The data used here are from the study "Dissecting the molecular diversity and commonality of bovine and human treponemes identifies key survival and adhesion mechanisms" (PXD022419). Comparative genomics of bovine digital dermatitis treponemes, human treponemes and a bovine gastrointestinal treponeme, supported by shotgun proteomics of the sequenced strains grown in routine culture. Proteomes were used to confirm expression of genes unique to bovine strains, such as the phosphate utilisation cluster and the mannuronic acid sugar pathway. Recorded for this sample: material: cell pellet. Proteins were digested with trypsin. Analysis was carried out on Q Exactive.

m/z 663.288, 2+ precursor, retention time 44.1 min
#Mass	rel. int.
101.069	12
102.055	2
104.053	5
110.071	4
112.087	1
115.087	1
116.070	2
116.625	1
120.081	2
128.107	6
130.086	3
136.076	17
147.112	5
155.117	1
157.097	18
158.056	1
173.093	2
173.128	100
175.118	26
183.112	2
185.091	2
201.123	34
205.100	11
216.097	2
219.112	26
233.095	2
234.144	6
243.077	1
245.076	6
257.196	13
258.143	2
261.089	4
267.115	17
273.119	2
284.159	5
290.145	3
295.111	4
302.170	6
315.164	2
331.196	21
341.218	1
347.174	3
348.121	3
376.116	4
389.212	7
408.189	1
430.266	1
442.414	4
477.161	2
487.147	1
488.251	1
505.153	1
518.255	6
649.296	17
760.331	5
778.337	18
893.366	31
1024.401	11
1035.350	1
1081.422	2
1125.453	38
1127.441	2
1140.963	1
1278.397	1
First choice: TVTMDEMEVDR [very strong]
Modifications: none
Calculated monoisotopic mass: 1324.5639 Da
Matched intensity: 65%
Protein: Uncharacterized protein (HMPREF9195_00888, A0AA87NR89)
Order not shown by the fragments: T1-V2
Matched peaks: y1 175.118, y2 290.145, y3 389.212, y4 518.255, y5 649.296, y6 778.337, y7 893.366, y8 1024.401, y9 1125.453, b2 201.123, b3 302.170, y2-17 273.119, y6-18 760.331, b2-18 183.112, b3-18 284.159, a2 173.128, internal TM-28 205.100, internal TM 233.095, internal EM-18 243.077, internal DE 245.076, internal EM 261.089, internal TMD 348.121, internal MDE 376.116, internal TMDE 477.161, immonium E 102.055, immonium M 104.053, immonium R-17 112.087